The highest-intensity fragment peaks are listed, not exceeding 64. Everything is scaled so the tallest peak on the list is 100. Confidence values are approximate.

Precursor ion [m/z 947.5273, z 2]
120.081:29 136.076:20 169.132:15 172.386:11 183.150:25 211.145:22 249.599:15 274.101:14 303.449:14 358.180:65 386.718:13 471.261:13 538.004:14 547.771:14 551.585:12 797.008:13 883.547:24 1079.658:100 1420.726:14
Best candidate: DTGAPIM[Oxidation]IPVGPATLGRIV
Estimated probability: 60%
Other candidates: anything else (confidence 40%)
Peaks accounted for: y9 (883.55) | y11 (1079.66) | b3 (274.10) | int. PIM[Oxidation] (358.18) | int. PIM[Oxidation]I (471.26)

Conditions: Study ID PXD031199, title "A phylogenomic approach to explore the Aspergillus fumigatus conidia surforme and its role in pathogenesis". Sample conditions: material: conidial surface peptides (trypsin shaving); medium: potato dextrose agar. Protein cleavage by trypsin. What were the spectra measured on? Q Exactive HF.